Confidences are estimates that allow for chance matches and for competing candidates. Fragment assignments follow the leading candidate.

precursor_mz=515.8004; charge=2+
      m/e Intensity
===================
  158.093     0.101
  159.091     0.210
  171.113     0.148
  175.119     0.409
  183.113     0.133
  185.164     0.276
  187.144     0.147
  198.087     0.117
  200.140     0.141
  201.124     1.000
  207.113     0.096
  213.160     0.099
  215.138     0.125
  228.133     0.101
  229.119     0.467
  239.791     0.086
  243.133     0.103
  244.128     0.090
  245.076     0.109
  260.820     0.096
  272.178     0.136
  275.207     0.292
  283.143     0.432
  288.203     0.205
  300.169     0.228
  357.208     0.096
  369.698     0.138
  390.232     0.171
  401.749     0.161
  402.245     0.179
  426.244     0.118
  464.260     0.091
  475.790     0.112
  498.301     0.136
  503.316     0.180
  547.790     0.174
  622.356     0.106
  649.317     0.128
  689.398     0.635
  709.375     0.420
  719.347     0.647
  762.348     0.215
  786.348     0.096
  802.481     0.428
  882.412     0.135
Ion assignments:
m/z 275.207: y2
m/z 390.232: y3
m/z 503.316: y4
m/z 689.398: y5
m/z 802.481: y6
m/z 401.749: y6++
m/z 229.119: b2
m/z 201.124: a2
m/z 159.091: immonium W
Likeliest peptide: DLLWIDKK (prob. 99%)
Share of listed intensity explained: 36%; Protein: Helicase HerA barrel domain-containing protein (aq_1682, O67593); Location: 195-202

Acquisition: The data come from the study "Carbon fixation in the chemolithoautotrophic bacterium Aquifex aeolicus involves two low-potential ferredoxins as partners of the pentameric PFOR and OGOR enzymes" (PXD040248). The sample under study is from Aquifex aeolicus. Sample conditions: strain: VF5; material: cells; medium: SME mineral medium with H2/CO2 and thiosulfate; time: late exponential phase; extract: soluble fraction. Cleaved with trypsin. Data were collected with HCD fragmentation on Q Exactive.